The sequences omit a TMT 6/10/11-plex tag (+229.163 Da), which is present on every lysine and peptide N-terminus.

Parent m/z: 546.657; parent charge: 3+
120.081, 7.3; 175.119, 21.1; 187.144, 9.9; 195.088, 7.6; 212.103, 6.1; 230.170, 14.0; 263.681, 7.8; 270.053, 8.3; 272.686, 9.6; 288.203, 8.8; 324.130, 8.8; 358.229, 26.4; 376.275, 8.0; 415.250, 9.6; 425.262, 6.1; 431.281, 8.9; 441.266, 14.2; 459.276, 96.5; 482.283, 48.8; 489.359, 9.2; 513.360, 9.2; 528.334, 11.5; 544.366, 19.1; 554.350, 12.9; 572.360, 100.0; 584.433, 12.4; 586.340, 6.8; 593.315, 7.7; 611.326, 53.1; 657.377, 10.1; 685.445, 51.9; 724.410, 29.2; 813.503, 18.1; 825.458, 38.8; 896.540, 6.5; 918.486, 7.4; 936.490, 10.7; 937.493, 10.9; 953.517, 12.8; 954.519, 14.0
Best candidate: QTILQTLEGHLR
P(correct): 99%
Modified residues: only the fixed ones | Calculated mass: 1636.9463 Da | Protein match: Flotillin-2 (Flo2, O61492) | Location: 114-125 | Taxon: Drosophila melanogaster | Observed mass: 1636.949 Da | Order not shown by the fragments: none
Peak labels:
120.081, 7.3 <?>; 175.119, 21.1 <y1>; 187.144, 9.9 <?>; 195.088, 7.6 <GH internal>; 212.103, 6.1 <?>; 230.170, 14.0 <whole tag>; 263.681, 7.8 <?>; 270.053, 8.3 <?>; 272.686, 9.6 <?>; 288.203, 8.8 <y2>; 324.130, 8.8 <EGH internal>; 358.229, 26.4 <b1>; 376.275, 8.0 <?>; 415.250, 9.6 <?>; 425.262, 6.1 <y3>; 431.281, 8.9 <a2>; 441.266, 14.2 <b2-H2O>; 459.276, 96.5 <b2>; 482.283, 48.8 <y4>; 489.359, 9.2 <?>; 513.360, 9.2 <?>; 528.334, 11.5 <?>; 544.366, 19.1 <a3>; 554.350, 12.9 <b3-H2O>; 572.360, 100.0 <b3>; 584.433, 12.4 <?>; 586.340, 6.8 <?>; 593.315, 7.7 <y5-H2O>; 611.326, 53.1 <y5>; 657.377, 10.1 <?>; 685.445, 51.9 <b4>; 724.410, 29.2 <y6>; 813.503, 18.1 <b5>; 825.458, 38.8 <y7>; 896.540, 6.5 <b6-H2O>; 918.486, 7.4 <?>; 936.490, 10.7 <y8-NH3>; 937.493, 10.9 <y8-NH3 13C>; 953.517, 12.8 <y8>; 954.519, 14.0 <y8 13C>

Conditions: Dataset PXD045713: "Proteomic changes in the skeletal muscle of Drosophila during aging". Sample source (organism): Drosophila melanogaster. The study asks how the skeletal muscle proteome of Drosophila changes with age, as part of work on the ubiquitin-conjugating enzyme UBE2D/eff in proteostasis. Thoraces from young (1-week) and old (8-week) male w1118 flies (5 biological replicates each) were TMT-labelled, pooled and fractionated, so every run holds all samples. Sample conditions: run type: fraction series; strain: w1118; material: thorax (skeletal muscle), male; mixed conditions: age 1 week and 8 weeks; fraction: 6. Proteins were cut into peptides with trypsin. The instrument in this experiment was Orbitrap Fusion; ions were fragmented by HCD.